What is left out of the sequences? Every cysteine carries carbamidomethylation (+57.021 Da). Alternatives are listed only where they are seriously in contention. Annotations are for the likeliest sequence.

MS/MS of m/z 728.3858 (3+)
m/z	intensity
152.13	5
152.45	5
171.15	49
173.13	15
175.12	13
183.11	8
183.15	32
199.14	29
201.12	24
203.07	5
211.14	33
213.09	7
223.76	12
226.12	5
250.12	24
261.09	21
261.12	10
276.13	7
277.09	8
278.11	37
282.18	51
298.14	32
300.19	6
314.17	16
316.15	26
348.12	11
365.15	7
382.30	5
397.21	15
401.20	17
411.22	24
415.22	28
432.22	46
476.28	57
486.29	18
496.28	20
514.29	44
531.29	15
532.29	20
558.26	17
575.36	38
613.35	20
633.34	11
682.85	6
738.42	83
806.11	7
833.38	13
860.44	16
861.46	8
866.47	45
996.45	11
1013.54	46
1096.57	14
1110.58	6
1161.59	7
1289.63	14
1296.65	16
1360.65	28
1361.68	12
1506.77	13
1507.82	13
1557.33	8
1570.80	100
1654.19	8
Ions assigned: y1 (175.12), y4 (476.28), y5 (575.36), y6 (738.42), y7 (866.47), y8 (1013.54), y10 (1289.63), y11 (1360.65), y13 (1570.80), b2 (199.14), b3 (314.17), b4 (401.20), b5 (514.29), b6 (613.35), y9-64 (1096.57), b5-18 (496.28), a2 (171.15), a5 (486.29), internal SL-28 (173.13), internal SL-18 (183.11), internal PL-28 (183.15), internal SL (201.12), internal DS (203.07), internal PL (211.14), internal FQ (276.13), internal EM[Oxidation] (277.09), internal PLA (282.18), internal DSL-18 (298.14), internal SLV (300.19), internal DSL (316.15), internal AEM[Oxidation] (348.12), internal PLAE (411.22), internal VDSL (415.22), internal PLAEM[Oxidation] (558.26)
Interpretation: VVDSLVPLAEM[Oxidation]FQYVSTLR
Confidence: almost certain
Formula: C99H159N23O30S
Theoretical neutral mass: 2182.1344 Da
Mass error: +0.5 ppm
Bond coverage: 13 of 18
Order taken from the database: P7-L8, E10-M11, S16-L18

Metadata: The biological material was derived from Arabidopsis thaliana. Sample conditions: material: seedlings; time: 14 days; extract: anti-GFP co-immunoprecipitate. Proteolysis: trypsin. These spectra were measured on Q Exactive. Fragments with a clear isotope pattern were recalculated as singly charged ions.